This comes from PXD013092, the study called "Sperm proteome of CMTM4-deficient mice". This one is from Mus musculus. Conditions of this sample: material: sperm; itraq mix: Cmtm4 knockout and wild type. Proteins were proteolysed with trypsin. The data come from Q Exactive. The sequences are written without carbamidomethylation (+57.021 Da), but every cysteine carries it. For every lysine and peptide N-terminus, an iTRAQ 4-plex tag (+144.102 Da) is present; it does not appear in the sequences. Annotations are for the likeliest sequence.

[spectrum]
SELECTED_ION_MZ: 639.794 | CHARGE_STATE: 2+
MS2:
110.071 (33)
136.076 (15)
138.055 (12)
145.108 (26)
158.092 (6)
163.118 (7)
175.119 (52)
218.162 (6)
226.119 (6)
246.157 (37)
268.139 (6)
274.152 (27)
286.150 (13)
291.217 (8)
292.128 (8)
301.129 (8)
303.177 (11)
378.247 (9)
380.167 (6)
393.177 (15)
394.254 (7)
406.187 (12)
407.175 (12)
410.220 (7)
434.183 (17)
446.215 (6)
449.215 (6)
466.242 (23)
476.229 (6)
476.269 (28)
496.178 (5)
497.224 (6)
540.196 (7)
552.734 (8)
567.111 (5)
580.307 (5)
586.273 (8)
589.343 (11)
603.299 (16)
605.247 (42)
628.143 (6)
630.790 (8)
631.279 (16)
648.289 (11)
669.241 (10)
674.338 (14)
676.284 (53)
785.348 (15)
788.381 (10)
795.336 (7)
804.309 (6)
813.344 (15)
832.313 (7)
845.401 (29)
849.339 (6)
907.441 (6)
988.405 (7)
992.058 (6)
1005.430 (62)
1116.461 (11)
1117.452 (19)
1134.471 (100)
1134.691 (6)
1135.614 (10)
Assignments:
| m/z | ion |
|---|---|
| 175.119 | y1 +R |
| 303.177 | y2 +Q |
| 466.242 | y3 +Y |
| 603.299 | y4 +H |
| 674.338 | y5 +A |
| 788.381 | y6 +N |
| 845.401 | y7 +G |
| 1005.430 | y8 +C |
| 274.152 | b1 +E |
| 434.183 | b2 +C |
| 605.247 | b4 +GN |
| 676.284 | b5 +A |
| 813.344 | b6 +H |
| 407.175 | b6^2 |
| 552.734 | b8^2 +YQ |
| 158.092 | y1-NH3 |
| 286.150 | y2-NH3 |
| 449.215 | y3-NH3 |
| 586.273 | y4-NH3 |
| 988.405 | y8-NH3 |
| 795.336 | b6-H2O |
| 246.157 | a1 |
| 406.187 | a2 |
| 648.289 | a5 |
| 785.348 | a6 |
| 630.790 | parent-H2O^2 |
| 631.279 | parent-NH3^2 |
| 292.128 | YQ internal |
| 301.129 | HY internal |
| 380.167 | GNAH internal |
| 110.071 | imm H |
| 136.076 | imm Y |
| 145.108 | cleaved tag |
Suggested sequence: ECGNAHYQR (very high, 99%)
Modifications: only the fixed ones | Share of listed intensity explained: 64% | Taxon: Mus musculus | Stretches of unproven order: none